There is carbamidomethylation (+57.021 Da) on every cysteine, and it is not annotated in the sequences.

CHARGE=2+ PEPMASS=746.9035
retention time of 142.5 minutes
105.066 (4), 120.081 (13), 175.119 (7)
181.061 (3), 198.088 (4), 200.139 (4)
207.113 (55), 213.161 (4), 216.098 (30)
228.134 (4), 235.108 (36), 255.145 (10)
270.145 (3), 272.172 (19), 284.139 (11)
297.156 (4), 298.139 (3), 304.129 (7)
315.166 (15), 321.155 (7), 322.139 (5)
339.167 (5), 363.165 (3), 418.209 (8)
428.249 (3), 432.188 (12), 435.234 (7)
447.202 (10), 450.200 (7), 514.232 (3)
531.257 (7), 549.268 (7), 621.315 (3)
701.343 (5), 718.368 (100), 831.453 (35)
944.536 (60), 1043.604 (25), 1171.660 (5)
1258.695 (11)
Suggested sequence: SFSQVLLPWYPR - confident
Molecular formula: C73H105N17O17 | Monoisotopic mass: 1491.7874 Da | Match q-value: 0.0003 | Species: Caenorhabditis elegans | Measured neutral mass: 1491.792 Da | Residues the ladder does not order: S1-F2
Identified fragments: 718.368: y5 | 944.536: y7 | 207.113: a2 | 235.108: b2 | 831.453: y6 | 216.098: SQ internal | 1043.604: y8 | 272.172: y2 | 315.166: SQV internal | 120.081: immonium F | 432.188: b4-H2O | 284.139: PW internal | 1258.695: y10 | 255.145: y2-NH3 | 447.202: PWY internal | 418.209: y3-NH3 | 435.234: y3 | 531.257: b5-H2O | 549.268: b5 | 450.200: b4 | 175.119: y1 | 304.129: b3-H2O | 701.343: y5-NH3 | 1171.660: y9 | 322.139: b3 | 200.139: QV-CO internal | 198.088: SQ-H2O internal | 213.161: VL internal | 297.156: SQV-H2O internal | 228.134: QV internal | 621.315: y4 | 428.249: SQVL internal | 363.165: FSQ internal

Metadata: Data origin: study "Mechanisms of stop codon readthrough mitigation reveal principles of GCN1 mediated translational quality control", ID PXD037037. The study covers Caenorhabditis elegans and Homo sapiens. Proteolysis: trypsin. Run on Q Exactive HF, fragmented with HCD.